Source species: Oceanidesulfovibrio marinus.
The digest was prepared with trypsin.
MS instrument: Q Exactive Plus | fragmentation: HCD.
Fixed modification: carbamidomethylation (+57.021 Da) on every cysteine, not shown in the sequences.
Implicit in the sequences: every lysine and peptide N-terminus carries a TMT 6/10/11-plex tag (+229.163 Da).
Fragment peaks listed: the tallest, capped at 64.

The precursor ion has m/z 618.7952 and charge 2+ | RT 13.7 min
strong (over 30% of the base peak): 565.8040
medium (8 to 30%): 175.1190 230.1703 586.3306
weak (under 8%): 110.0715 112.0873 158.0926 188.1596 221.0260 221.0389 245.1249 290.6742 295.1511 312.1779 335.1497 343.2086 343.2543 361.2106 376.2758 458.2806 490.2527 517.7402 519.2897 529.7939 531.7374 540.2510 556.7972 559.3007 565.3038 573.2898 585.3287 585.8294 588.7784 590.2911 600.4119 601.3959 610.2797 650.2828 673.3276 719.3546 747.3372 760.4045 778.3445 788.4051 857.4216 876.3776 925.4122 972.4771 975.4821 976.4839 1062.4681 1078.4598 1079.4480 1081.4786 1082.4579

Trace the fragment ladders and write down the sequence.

The precursor at m/z 618.7952 with charge 2+ has a neutral mass of 1235.576 Da.

y ladder, starting at 19.018 for water plus a proton, read from the C-terminus:
y1 175.1190: +156.1012 = R
y2 312.1779: +137.0589 = H
y ion 747.3372: +435.1593 = an unassigned stretch
y ion 876.3776: +129.0404 = E
From: last y ion; to: whole peptide (MH+); difference: 360.21 = M with the terminal +229.16

The b-ion series, read from the N-terminus, with a start of 1.007 (one proton):
b1 361.2106: +360.2033 = M with the terminal +229.16
b2 490.2527: +129.0421 = E
b3 650.2828: +160.0301 = C(+57.02)
b4 778.3445: +128.0617 = Q
b5 925.4122: +147.0677 = F
b6 1062.4681: +137.0559 = H
Remainder from the last b ion to MH+ minus water: 156.10 = R

MECQFHR, calculated mass 1235.574 Da, is the peptide that was matched.

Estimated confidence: 0.99
Assigned peaks:
110.0715	H immonium
112.0873	R-NH3 immonium
158.0926	y1-NH3
175.1190	y1
230.1703	whole tag
295.1511	y2-NH3
312.1779	y2
361.2106	b1
490.2527	b2
531.7374	b6++
610.2797	p-NH3++
650.2828	b3
747.3372	y5
778.3445	b4
876.3776	y6
925.4122	b5
1062.4681	b6